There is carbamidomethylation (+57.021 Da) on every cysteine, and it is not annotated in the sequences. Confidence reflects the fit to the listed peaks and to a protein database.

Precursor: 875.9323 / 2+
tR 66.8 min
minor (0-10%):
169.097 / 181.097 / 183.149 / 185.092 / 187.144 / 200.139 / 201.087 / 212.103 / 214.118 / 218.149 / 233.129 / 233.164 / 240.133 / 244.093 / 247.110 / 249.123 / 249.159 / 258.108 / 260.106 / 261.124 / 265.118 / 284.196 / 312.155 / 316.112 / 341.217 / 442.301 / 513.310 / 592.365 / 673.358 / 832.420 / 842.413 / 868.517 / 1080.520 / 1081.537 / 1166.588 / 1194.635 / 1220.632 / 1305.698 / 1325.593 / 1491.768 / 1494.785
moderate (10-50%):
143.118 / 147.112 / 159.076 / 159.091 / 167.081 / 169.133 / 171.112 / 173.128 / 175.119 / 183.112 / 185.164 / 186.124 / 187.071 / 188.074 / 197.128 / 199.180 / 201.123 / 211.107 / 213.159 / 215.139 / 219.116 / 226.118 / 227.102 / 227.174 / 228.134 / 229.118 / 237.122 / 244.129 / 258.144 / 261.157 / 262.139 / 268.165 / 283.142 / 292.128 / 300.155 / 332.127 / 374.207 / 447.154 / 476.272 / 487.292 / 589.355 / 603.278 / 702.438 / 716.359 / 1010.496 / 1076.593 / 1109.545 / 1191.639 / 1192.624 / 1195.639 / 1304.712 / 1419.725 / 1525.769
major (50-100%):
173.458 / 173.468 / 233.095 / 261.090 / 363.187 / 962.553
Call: MEADLDNPYILITDK
Posterior probability: 99%
Modified residues: none | Formula: C77H123N17O27S | Theoretical neutral mass: 1749.8495 Da | Bonds covered: 11 of 14 | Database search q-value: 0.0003 | Neutral mass: 1749.850 Da
Interpreted peaks: 147.112 y1 +K | 262.139 y2 +D | 363.187 y3 +T | 476.272 y4 +I | 589.355 y5 +L | 702.438 y6 +I | 962.553 y8 +PY | 1076.593 y9 +N | 1304.712 y11 +LD | 1419.725 y12 +D | 261.090 b2 +ME | 332.127 b3 +A | 447.154 b4 +D | 244.129 y2-H2O | 233.095 a2 | 300.155 int(ADL) | 316.112 int(EAD) | 374.207 int(PYI) | 487.292 int(PYIL)

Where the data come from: Digestion: trypsin. Note that the data were acquired on Orbitrap Fusion with HCD fragmentation.